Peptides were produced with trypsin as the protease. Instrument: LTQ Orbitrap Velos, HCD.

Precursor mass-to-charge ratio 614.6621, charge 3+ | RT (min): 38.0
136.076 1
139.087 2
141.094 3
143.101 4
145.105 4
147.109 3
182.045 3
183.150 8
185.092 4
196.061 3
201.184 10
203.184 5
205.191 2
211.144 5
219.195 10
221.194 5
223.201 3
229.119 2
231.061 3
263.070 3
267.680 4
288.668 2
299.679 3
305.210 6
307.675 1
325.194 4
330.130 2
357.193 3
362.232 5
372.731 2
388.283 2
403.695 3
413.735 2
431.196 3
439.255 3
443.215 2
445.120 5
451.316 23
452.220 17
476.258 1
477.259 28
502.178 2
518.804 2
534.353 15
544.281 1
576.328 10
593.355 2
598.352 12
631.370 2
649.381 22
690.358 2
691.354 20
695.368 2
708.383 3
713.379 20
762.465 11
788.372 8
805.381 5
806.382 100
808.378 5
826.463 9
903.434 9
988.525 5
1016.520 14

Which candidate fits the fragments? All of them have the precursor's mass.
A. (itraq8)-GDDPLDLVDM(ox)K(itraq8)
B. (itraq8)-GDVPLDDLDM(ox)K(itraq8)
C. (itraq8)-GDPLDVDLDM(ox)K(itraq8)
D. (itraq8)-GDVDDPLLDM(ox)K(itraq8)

Answer D: (itraq8)-GDVDDPLLDM(ox)K(itraq8). Matched ions (b and y): 7 for A, 11 for B, 10 for C and 15 for D.

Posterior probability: 99%
What each peak is:
| m/z | ion |
|---|---|
| 806.382 | b5 |
| 477.259 | b2 |
| 451.316 | y1 |
| 649.381 | y3-64 |
| 691.354 | b4 |
| 713.379 | y3 |
| 534.353 | y2-64 |
| 1016.520 | b7 |
| 598.352 | y2 |
| 762.465 | y4-64 |
| 576.328 | b3 |
| 826.463 | y4 |
| 903.434 | b6 |
| 788.372 | b5-18 |
| 183.150 | internal PL-28 |
| 305.210 | tag ion |
| 988.525 | a7 |
| 211.144 | internal PL |
| 362.232 | b1 |
| 267.680 | y2-64^2 |
| 325.194 | y3-64^2 |
| 299.679 | y2^2 |
| 231.061 | internal DD |
| 439.255 | internal DPLL |
| 357.193 | y3^2 |
| 263.070 | internal DM(ox) |
| 518.804 | y6^2 |
| 229.119 | internal LD |
| 413.735 | y4^2 |
| 330.130 | internal DVD |
| 695.368 | y3-18 |